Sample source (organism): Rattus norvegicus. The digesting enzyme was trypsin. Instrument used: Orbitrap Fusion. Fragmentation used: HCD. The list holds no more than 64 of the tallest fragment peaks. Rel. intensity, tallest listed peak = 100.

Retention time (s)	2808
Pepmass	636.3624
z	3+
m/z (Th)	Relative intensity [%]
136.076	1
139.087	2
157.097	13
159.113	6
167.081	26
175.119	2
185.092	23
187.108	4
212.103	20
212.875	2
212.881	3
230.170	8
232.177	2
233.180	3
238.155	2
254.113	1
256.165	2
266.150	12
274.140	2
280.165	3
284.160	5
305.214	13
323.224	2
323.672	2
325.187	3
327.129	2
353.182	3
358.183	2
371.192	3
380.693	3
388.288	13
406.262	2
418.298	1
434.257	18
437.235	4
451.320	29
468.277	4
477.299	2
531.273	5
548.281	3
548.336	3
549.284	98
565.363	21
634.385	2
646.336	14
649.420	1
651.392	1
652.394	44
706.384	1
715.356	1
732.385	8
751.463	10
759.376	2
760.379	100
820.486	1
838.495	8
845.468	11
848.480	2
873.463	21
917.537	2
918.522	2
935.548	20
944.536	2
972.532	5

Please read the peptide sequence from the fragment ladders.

For the precursor at m/z 636.3624 in charge state 3+, the neutral mass is 1906.065 Da.

Stepping through the y ions from the C-terminus, beginning from water plus a proton (19.018):
y1 451.320: +432.302 = K(+304.21)
y2 565.363: +114.043 = N
y3 652.394: +87.031 = S
y4 751.463: +99.069 = V
y5 838.495: +87.032 = S
y6 935.548: +97.053 = P
Final y -> MH+: 971.52 = residues left unassigned

We read the b series from the N-terminus, starting from a proton (1.007):
b1 434.257: +433.250 = E with the terminal +304.21
b2 549.284: +115.027 = D
b3 646.336: +97.052 = P
b4 760.379: +114.043 = N
b5 873.463: +113.084 = L/I
b6 972.532: +99.069 = V

Peptide match (tmtpro)-EDPNLVPSVSNK(tmtpro); calc. mass 1906.066 Da. The ladders do not distinguish L from I.

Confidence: very strong
Annotation: int PS-CO 157.097 | int SV-CO 159.113 | int PS-H2O 167.081 | int PS 185.092 | int SV 187.108 | int PN 212.103 | int VPS-H2O 266.150 | int SVS 274.140 | int VPS 284.160 | cleaved tag 305.214 | int PNL 325.187 | int DPN 327.129 | int PSVS 371.192 | a1 406.262 | b1 434.257 | y1 451.320 | y6(2+) 468.277 | b2-H2O 531.273 | y2-NH3 548.336 | b2 549.284 | y2 565.363 | y3-H2O 634.385 | b3 646.336 | y3 652.394 | a4 732.385 | y4 751.463 | b4 760.379 | y5-H2O 820.486 | y5 838.495 | a5 845.468 | b5 873.463 | y6-H2O 917.537 | y6-NH3 918.522 | y6 935.548 | a6 944.536 | b6 972.532